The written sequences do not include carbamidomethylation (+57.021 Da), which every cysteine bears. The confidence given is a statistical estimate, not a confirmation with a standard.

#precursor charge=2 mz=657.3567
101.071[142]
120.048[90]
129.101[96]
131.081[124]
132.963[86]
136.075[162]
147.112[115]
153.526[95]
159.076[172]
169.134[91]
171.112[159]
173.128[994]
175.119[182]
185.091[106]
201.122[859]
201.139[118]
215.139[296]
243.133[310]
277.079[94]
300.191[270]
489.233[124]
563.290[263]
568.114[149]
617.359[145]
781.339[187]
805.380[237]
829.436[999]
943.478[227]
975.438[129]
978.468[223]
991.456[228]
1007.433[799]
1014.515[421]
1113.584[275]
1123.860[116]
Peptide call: TVVANPDLTQGAK
Chance of being right: 0.99
Formula: C56H96N16O20
Calculated mass: 1312.6987 Da
Mass error: +0.1 ppm
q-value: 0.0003
Protein match: Outer membrane receptor proteins, mostly Fe transport (SAMN05444388_10813, A0A1M5R4S5)
Residues: 496-508
Taxon: Flavobacterium johnsoniae
Order not shown by the fragments: T1-V2, P6-D7, L8-A12
Marked peaks: y8 829.436, a2 173.128, b2 201.122, y10 1014.515, internal LT 215.139, y11 1113.584, b3 300.191, y9 943.478, internal VA 171.112, y6 617.359, imm Q 101.071, y1 147.112, y1-H2O 129.101

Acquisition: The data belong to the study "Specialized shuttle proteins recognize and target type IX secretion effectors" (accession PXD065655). Sample species: Flavobacterium johnsoniae. The sample: strain: CJ1827 (streptomycin-resistant derivative of ATCC 17061); material: cell lysate; medium: Casitone Yeast Extract (CYE); extract: anti-GFP co-immunoprecipitation after DSSO cross-linking. Peptides were produced with trypsin as the protease. Data were collected on Q Exactive Plus. Fragment peaks have been charge-reduced to 1+ wherever their charge could be determined.